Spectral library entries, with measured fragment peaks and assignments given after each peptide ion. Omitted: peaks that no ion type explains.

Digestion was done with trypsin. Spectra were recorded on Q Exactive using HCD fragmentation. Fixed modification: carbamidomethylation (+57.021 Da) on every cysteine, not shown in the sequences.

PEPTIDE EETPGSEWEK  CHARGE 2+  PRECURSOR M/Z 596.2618
102.055 / 15 = a1
129.103 / 12 = y1-H2O
130.086 / 12 = y1-NH3
147.113 / 21 = y1
231.098 / 30 = a2
241.082 / 25 = b2-H2O
258.144 / 9 = y2-H2O
259.093 / 40 = b2
276.155 / 6 = y2
342.130 / 16 = b3-H2O
371.158 / 7 = int. PGSE
416.696 / 88 = y7++
462.235 / 12 = y3
467.218 / 12 = y8++
557.237 / 7 = int. PGSEW
678.314 / 13 = y5
686.278 / 9 = int. PGSEWE
735.332 / 35 = y6
832.384 / 100 = y7
933.432 / 18 = y8
Certainty: secure, 99%

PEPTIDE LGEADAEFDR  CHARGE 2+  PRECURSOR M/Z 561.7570
102.056 / 38 = imm E
120.082 / 10 = imm F
143.118 / 32 = a2
171.113 / 58 = b2
173.092 / 11 = int. EA-CO
175.119 / 47 = y1
187.072 / 25 = int. GE
201.087 / 17 = int. EA
258.109 / 19 = int. GEA
300.155 / 29 = b3
437.215 / 30 = y3
566.257 / 26 = y4
637.294 / 65 = y5
752.321 / 70 = y6
823.359 / 72 = y7
952.396 / 23 = y8
1009.423 / 100 = y9
Certainty: secure, 99%

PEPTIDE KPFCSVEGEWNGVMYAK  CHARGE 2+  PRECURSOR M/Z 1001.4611
129.103 / 53 = y1-H2O
130.087 / 13 = y1-NH3
136.076 / 27 = imm Y
147.113 / 36 = y1
200.141 / 12 = y2-H2O
218.150 / 48 = y2
226.155 / 42 = b2
355.214 / 24 = b3-H2O
381.215 / 59 = y3
405.160 / 10 = int. PFC
512.257 / 75 = y4
533.254 / 11 = b4
668.346 / 12 = y6
696.307 / 50 = b12++
719.357 / 12 = b6
782.388 / 10 = y7
848.393 / 26 = b7
937.409 / 24 = y16++
968.466 / 21 = y8
992.466 / 53 = prec-H2O++
992.957 / 100 = prec-NH3++
1034.450 / 24 = b9
1154.519 / 27 = y10
1220.547 / 14 = b10
1283.574 / 44 = y11
1469.667 / 30 = y13
1490.657 / 33 = b13
1629.697 / 12 = y14
1776.769 / 23 = y15
Certainty: secure, 99%

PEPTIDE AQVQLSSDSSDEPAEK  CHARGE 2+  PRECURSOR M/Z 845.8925
147.113 / 4 = y1
183.077 / 15 = b2-NH3
200.103 / 100 = b2
200.138 / 3 = int. QV-CO
214.155 / 4 = int. QL-CO
228.135 / 27 = int. QV
242.151 / 4 = int. QL
276.157 / 4 = y2
298.141 / 3 = int. EPA
299.172 / 28 = b3
341.220 / 6 = int. VQL
347.194 / 3 = y3
356.194 / 3 = int. QVQ
410.205 / 4 = b4-NH3
427.230 / 14 = b4
444.246 / 52 = y4
523.291 / 5 = b5-NH3
540.315 / 10 = b5
555.278 / 6 = y5-H2O
573.289 / 11 = y5
627.348 / 3 = b6
687.806 / 9 = y13-H2O++
775.343 / 8 = y7
862.379 / 17 = y8
977.401 / 11 = y9
1064.436 / 28 = y10
1133.470 / 5 = y11-H2O
1151.472 / 81 = y11
1264.556 / 49 = y12
1374.613 / 3 = y13-H2O
1375.596 / 15 = y13-NH3
1392.618 / 19 = y13
1491.686 / 17 = y14
Certainty: secure, 99%

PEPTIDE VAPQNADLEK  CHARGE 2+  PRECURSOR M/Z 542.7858
102.056 / 3 = imm E
129.103 / 7 = y1-H2O
130.087 / 6 = y1-NH3
143.118 / 20 = a2
147.113 / 13 = y1
171.113 / 12 = b2
198.124 / 4 = int. PQ-CO
226.119 / 17 = int. PQ
258.146 / 3 = y2-H2O
276.157 / 3 = y2
340.162 / 4 = int. PQN
389.241 / 7 = y3
411.201 / 4 = int. APQN
449.220 / 13 = y8-NH3++
457.733 / 100 = y8++
493.252 / 5 = y9++
504.268 / 3 = y4
526.227 / 11 = int. PQNAD
575.305 / 5 = y5
639.310 / 3 = int. PQNADL
689.348 / 27 = y6
800.383 / 10 = y7-NH3
817.408 / 15 = y7
897.435 / 8 = y8-NH3
914.457 / 31 = y8
Certainty: secure, 99%

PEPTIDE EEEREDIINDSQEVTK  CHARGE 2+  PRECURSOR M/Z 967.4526
129.102 / 25 = y1-H2O
130.087 / 11 = y1-NH3
147.113 / 26 = y1
230.150 / 20 = y2-H2O
248.160 / 75 = y2
347.230 / 31 = y3
476.273 / 9 = y4
691.364 / 54 = y6
788.306 / 26 = b6
794.343 / 21 = b13++
838.408 / 26 = y14++
838.914 / 31 = y14++ M+1
901.391 / 23 = b7
920.432 / 17 = y8
958.454 / 100 = prec-H2O++
1014.468 / 45 = b8
1033.516 / 11 = y9
1146.599 / 21 = y10
1243.544 / 60 = b10
1330.572 / 10 = b11
1587.672 / 43 = b13
1686.744 / 23 = b14
1787.789 / 8 = b15
Certainty: secure, 99%